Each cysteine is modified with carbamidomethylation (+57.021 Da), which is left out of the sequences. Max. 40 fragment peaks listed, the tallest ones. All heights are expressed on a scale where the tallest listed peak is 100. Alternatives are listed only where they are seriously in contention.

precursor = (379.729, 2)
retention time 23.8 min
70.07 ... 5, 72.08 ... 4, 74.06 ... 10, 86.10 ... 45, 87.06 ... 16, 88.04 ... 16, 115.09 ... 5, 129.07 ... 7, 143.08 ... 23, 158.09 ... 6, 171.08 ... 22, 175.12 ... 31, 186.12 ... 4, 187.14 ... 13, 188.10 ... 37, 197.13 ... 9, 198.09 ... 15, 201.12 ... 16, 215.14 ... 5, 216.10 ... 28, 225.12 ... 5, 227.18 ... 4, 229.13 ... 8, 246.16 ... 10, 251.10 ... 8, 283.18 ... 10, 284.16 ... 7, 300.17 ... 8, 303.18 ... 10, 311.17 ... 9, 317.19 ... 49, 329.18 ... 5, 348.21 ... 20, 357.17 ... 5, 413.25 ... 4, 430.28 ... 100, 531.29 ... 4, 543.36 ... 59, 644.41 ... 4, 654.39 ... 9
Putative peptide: NTLLAAR (confident, 99%)
Mods: none; Formula: C32H59N11O10; Bonds covered: 6 of 6; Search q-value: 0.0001; Protein's organism: Frankia alni; Neutral mass: 757.443 Da; Residues whose order the peaks leave open: none
Identified fragments: y1 175.12; y2 246.16; y3 317.19; y4 430.28; y5 543.36; y6 644.41; b2 216.10; b3 329.18; y1-NH3 158.09; y2-NH3 229.13; y3-NH3 300.17; y4-NH3 413.25; b2-H2O 198.09; b3-H2O 311.17; a1 87.06; a2 188.10; int. AA-CO 115.09; int. AA 143.08; int. TL-CO 187.14; int. TL-H2O 197.13; int. TL 215.14; int. LL 227.18; Imm-T 74.06; Imm-L/I 86.10

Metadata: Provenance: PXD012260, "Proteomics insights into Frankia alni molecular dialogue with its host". Sample: Frankia alni ACN14a. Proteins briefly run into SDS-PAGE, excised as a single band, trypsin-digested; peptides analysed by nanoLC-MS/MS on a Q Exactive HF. The sample: strain: ACN14a. The protease used was trypsin.